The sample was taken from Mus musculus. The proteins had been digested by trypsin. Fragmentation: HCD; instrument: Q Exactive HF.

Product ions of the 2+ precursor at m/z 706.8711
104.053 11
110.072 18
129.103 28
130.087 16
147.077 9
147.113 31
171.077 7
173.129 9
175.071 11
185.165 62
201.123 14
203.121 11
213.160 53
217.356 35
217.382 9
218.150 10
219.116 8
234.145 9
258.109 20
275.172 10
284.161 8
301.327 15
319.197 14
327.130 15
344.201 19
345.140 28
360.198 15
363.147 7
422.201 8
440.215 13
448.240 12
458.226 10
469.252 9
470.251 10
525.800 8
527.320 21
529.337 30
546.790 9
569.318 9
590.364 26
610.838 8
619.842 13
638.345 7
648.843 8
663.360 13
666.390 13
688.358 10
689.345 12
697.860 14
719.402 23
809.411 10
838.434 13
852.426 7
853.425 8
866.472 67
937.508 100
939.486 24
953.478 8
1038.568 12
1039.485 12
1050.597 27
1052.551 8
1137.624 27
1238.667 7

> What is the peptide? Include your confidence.
SSTSLAFESRLSK
Certainty: 99%
Not ruled out: none close

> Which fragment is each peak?
147.113 y1, 234.145 y2, 590.364 y5, 719.402 y6, 866.472 y7, 937.508 y8, 469.252 y8^2, 1050.597 y9, 525.800 y9^2, 1137.624 y10, 569.318 y10^2, 1238.667 y11, 619.842 y11^2, 663.360 y12^2, 175.071 b2, 363.147 b4, 129.103 y1-H2O, 130.087 y1-NH3, 610.838 y11-H2O^2, 258.109 b3-H2O, 345.140 b4-H2O, 458.226 b5-H2O, 147.077 a2, 697.860 parent-H2O^2, 173.129 int. SL-CO, 201.123 int. SL

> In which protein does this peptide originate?
Cytospin-B (Specc1, Q5SXY1), residues 37 to 49.

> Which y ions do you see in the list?
y1, y2, y5, y6, y7, y8, y9, y10, y11 and y12.